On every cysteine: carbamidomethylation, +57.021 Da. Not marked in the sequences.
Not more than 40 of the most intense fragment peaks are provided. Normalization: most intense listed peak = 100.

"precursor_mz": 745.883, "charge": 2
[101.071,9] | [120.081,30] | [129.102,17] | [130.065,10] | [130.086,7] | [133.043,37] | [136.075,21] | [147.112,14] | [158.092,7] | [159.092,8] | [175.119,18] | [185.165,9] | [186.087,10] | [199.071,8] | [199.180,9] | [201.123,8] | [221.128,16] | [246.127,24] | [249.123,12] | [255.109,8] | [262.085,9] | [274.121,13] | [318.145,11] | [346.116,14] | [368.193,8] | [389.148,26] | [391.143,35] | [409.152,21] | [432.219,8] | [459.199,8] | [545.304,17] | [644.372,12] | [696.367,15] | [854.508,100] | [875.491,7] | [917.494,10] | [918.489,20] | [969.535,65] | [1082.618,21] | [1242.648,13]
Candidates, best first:
1) FTCIDPIVLQER (confidence 0.99)
Intensity explained: 69%; Cleavages seen: 8 of 11; Protein match: 1-phosphatidylinositol 3-phosphate 5-kinase (PIKFYVE, Q9Y2I7); Protein positions: 721-732; Measured neutral mass: 1489.751 Da; Stretches of unproven order: F1-T2, P6-I7, Q10-E11
Labelled peaks: {"y1": 175.119, "y3": 432.219, "y4": 545.304, "y5": 644.372, "y7": 854.508, "y8": 969.535, "y9": 1082.618, "y10": 1242.648, "b2": 249.123, "b3": 409.152, "y1-NH3": 158.092, "b3-H2O": 391.143, "a2": 221.128, "internal-CI-CO": 246.127, "internal-TC": 262.085, "internal-CI": 274.121, "internal-CID": 389.148, "immonium Q": 101.071, "immonium F": 120.081, "immonium C(cam)": 133.043}

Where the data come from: Taxonomy: Homo sapiens. Experimental condition: material: cell line; strain: 59M. Digestion protease: trypsin. The technique used to fragment the peptides was HCD.